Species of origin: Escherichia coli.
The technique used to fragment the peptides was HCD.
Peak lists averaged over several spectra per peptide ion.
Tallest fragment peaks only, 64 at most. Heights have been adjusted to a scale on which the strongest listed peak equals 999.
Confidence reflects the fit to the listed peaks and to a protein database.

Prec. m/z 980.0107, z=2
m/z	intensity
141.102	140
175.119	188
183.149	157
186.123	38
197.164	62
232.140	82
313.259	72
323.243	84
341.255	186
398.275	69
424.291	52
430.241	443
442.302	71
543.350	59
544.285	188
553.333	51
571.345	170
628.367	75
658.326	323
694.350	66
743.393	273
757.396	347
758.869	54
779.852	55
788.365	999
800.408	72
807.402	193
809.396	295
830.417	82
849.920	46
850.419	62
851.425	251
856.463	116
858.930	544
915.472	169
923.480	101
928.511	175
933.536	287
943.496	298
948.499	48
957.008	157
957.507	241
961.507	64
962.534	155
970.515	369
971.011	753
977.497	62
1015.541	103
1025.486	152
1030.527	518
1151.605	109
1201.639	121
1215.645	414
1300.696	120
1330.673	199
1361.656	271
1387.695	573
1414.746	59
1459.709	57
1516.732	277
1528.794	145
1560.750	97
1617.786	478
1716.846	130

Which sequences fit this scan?
1. KIVTEGDK(+58.01)SSVVNNPTGR | 0.99

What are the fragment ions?
- y1, 175.119
- y2, 232.140
- a3, 313.259
- b3-H2O, 323.243
- b3, 341.255
- b4-H2O, 424.291
- y4, 430.241
- b4, 442.302
- a5, 543.350
- y5, 544.285
- b5-H2O, 553.333
- b5, 571.345
- b6, 628.367
- y6, 658.326
- b7, 743.393
- y7, 757.396
- y16-H2O^2, 850.419
- y8, 856.463
- y9, 943.496
- prec-H2O^2, 971.011
- y10, 1030.527

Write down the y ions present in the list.
y1, y2, y4, y5, y6, y7, y8, y9 and y10.

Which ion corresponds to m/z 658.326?
The peak at m/z 658.326 comes from y6, that is, the last 6 residues (NNPTGR), charge 1+.

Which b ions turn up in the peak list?
b3, b4, b5, b6 and b7.

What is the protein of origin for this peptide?
Stationary-phase-induced ribosome-associated protein (sra, P68191), residues 22 to 39.